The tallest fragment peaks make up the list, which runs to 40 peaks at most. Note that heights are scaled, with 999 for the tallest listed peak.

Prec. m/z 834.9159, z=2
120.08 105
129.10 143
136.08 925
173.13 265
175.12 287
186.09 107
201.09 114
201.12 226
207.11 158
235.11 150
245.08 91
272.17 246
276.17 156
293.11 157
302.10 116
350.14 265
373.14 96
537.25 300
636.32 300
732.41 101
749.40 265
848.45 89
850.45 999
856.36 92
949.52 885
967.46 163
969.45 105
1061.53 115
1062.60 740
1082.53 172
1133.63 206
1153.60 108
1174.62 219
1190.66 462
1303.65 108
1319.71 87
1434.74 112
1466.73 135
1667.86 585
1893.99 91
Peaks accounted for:
  136.08 Imm-Y
  173.13 int. VT-CO
  175.12 y1
  201.12 int. VT
  207.11 a2
  235.11 b2
  245.08 int. DE
  276.17 y2
  302.10 int. DEG
  350.14 b3
  373.14 int. ADEG
  537.25 y4
  636.32 y5
  749.40 y6
  850.45 y7
  949.52 y8
  1062.60 y9
  1133.63 y10
  1190.66 y11
  1319.71 y12
  1434.74 y13
Assignment: YADEGALVTLVTC[Carbamidomethyl]TR
How sure: 99%
Modified residues: carbamidomethylation on C13; Calculated mass: 1667.8189 Da; Mass error: -1.0 ppm; Matched intensity: 71%; Cleavages seen: 12 of 14; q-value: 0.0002; Protein match: 1D-myo-inositol 2-acetamido-2-deoxy-alpha-D-glucopyranoside deacetylase (mshB2, A0ABY3YYW7); Precursor neutral mass: 1667.817 Da; Order taken from the database: Y1-A2, T12-C13

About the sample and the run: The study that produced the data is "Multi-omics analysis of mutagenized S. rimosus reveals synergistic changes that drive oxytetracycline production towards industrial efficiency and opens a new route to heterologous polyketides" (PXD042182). Sample from Streptomyces rimosus subsp. rimosus. The protein sample was treated with trypsin for digestion. The peptides were measured on Q Exactive HF. Peaks come from MaxQuant's processed lists, in which most multiply charged fragments are given as 1+.